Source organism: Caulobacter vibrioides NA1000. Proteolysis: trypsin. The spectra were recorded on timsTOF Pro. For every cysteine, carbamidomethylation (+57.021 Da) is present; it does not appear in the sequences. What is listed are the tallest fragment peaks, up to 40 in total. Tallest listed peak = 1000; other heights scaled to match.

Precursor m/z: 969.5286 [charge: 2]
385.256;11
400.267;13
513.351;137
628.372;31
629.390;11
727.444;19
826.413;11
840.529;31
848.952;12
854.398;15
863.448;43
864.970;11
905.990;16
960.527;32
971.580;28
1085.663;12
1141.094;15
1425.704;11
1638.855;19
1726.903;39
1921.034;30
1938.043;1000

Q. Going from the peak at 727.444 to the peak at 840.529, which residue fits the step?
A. Gap of 113.085 observed, consistent with residue mass 113.084 for leucine or isoleucine (L/I).

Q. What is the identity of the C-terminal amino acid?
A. Lysine [K].

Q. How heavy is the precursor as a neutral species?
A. 1937.043 Da, from (m/z − 1.00728) × 2.

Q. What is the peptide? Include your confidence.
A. IVSGGTDSHLMLVDLRPK 0.99

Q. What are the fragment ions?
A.
  1938.043 p
  513.351 y4
  863.448 y16++
  960.527 p-H2O++
  840.529 y7
  628.372 y5
  971.580 y8
  727.444 y6
  1638.855 y15
  854.398 b9
  400.267 y3
  1425.704 b14

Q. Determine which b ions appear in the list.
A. b9 and b14.

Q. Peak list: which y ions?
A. y3, y4, y5, y6, y7, y8, y15 and y16.

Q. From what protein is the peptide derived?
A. Serine hydroxymethyltransferase (glyA, Q9A8J6), residues 315 to 332.

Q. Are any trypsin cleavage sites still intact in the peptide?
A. No.